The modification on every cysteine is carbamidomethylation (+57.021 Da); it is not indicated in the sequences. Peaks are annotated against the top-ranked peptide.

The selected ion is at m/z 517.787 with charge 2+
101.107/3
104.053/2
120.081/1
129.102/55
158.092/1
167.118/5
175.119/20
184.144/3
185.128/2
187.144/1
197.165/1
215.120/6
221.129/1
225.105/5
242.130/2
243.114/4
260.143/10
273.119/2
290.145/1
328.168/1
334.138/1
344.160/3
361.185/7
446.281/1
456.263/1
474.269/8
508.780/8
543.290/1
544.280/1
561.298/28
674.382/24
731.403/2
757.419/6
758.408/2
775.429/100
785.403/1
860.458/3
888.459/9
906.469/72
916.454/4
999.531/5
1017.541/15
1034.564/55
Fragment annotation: a1+ at 101.107, imm(M) at 104.053, y1-NH3+ at 158.092, y1+ at 175.119, int. LA at 185.128, b2-H2O+ at 242.130, b2-NH3+ at 243.114, b2+ at 260.143, y2-NH3+ at 273.119, y2+ at 290.145, b3-NH3+ at 344.160, b3+ at 361.185, a4+ at 446.281, b4-H2O+ at 456.263, b4+ at 474.269, precursor-H2O++ at 508.780, b5-H2O+ at 543.290, b5-NH3+ at 544.280, b5+ at 561.298, b6+ at 674.382, y7-H2O+ at 757.419, y7-NH3+ at 758.408, y7+ at 775.429, b8+ at 860.458, y8-H2O+ at 888.459, y8+ at 906.469, precursor+ at 1034.564
Interpretation: KMTLSLADR
Match confidence: firm
Runners-up: -
Molecular formula: C43H79N13O14S
Monoisotopic mass: 1033.5590 Da
Share of listed intensity explained: 78%
Bond coverage: 8 of 8
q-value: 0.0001
Residues whose order the peaks leave open: none

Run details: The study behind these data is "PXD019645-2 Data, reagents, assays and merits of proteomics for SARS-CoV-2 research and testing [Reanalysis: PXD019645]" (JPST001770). The digesting enzyme was trypsin. Tandem mass spectra were obtained on Orbitrap Fusion Lumos.